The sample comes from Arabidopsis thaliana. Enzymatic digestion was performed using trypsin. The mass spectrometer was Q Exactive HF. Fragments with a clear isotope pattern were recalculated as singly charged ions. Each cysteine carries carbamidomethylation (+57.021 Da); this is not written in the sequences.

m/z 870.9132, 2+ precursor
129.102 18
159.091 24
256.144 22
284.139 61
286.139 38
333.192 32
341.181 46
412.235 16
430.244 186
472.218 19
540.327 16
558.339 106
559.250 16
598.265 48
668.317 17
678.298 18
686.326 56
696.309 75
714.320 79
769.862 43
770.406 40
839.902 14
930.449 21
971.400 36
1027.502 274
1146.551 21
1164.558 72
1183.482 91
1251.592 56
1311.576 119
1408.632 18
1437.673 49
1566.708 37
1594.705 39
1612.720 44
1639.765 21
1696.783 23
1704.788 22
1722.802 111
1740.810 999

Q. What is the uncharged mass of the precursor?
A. 1739.812 Da, i.e. (m/z − 1.00728) × 2.

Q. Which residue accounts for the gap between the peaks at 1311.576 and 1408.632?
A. Here the gap is 97.056, a match for proline (P) with its residue mass of 97.053.

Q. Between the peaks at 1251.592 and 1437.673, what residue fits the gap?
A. The two peaks differ by 186.081; this matches tryptophan (W), residue mass 186.079.

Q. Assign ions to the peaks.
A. 129.102: y1-H2O, 159.091: Imm-W, 256.144: PW-CO internal, 284.139: PW internal, 286.139: b3-H2O, 333.192: y2, 341.181: PDK internal, 412.235: y3-H2O, 430.244: y3, 472.218: b4-H2O, 540.327: y4-H2O, 558.339: y4, 559.250: b5-H2O, 598.265: PCPDK internal, 686.326: a6, 696.309: b6-H2O, 714.320: b6, 769.862: y12++, 930.449: y7, 971.400: b8, 1027.502: y8, 1146.551: y9-H2O, 1164.558: y9, 1183.482: b10, 1251.592: y10, 1311.576: b11, 1408.632: b12, 1437.673: y11, 1566.708: a13, 1594.705: b13, 1639.765: y13, 1740.810: precursor

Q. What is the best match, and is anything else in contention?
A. {"TTTWSHPCPDKPWK": "very high"}

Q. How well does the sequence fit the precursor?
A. The expected m/z is 870.9118, making the error +1.6 ppm.

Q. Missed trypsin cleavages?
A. No, none.